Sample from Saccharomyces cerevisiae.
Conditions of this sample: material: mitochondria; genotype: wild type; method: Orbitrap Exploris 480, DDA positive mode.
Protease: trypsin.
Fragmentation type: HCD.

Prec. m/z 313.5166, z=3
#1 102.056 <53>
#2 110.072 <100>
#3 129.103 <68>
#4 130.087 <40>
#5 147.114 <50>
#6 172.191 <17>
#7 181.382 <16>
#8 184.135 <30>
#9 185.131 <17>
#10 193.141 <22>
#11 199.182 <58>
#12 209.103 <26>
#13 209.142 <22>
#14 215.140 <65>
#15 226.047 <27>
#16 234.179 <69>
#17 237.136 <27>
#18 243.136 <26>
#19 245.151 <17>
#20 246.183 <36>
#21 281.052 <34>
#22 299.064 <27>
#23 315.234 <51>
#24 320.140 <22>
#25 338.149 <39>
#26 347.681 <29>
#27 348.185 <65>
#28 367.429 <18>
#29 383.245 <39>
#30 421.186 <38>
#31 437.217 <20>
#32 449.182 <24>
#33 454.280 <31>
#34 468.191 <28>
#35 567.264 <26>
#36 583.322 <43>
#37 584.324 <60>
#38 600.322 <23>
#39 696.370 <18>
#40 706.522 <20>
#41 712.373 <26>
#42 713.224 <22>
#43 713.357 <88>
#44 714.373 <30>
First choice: LLEEAHVK, confident
Mods: none
Theoretical neutral mass: 937.5233 Da
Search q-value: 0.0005
Protein match: C-1-tetrahydrofolate synthase, mitochondrial (MIS1, P09440)
Location: 184-191
Organism: Saccharomyces cerevisiae
Precursor neutral mass: 937.528 Da
Stretches of unproven order: none
Peak assignments: y1 147.114 | y2 246.183 | y3 383.245 | y4 454.280 | y5 583.322 | y6 712.373 | y1-18 129.103 | y1-17 130.087 | y6-18^2 347.681 | a2 199.182 | EAH-18 internal 320.140 | EAH internal 338.149 | EAHV internal 437.217 | imm E 102.056 | imm H 110.072